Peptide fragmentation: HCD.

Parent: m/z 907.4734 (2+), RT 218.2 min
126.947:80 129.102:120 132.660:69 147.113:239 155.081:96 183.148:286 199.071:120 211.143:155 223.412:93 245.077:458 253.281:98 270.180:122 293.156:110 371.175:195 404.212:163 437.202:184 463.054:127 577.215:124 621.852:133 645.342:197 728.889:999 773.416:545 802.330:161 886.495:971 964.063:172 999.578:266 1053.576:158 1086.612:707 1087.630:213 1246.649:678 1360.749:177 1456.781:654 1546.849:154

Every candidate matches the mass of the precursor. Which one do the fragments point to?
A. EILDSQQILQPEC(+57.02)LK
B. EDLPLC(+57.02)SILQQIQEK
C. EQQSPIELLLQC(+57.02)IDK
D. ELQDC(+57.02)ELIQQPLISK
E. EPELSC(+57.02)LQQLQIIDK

B = EDLPLC(+57.02)SILQQIQEK. Matched b and y ions by option: 1 for A, 10 for B, 1 for C, 1 for D and 1 for E.

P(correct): 99%
Peak identities:
ion	m/z
y12++	728.889
y7+	886.495
y9+	1086.612
y10+	1246.649
y12+	1456.781
y6+	773.416
b2+	245.077
int(LP-CO)	183.148
y8+	999.578
y1+	147.113
int(PLC(+57.02))	371.175
b4-H2O+	437.202
y3+	404.212
int(LP)	211.143
y1-H2O+	129.102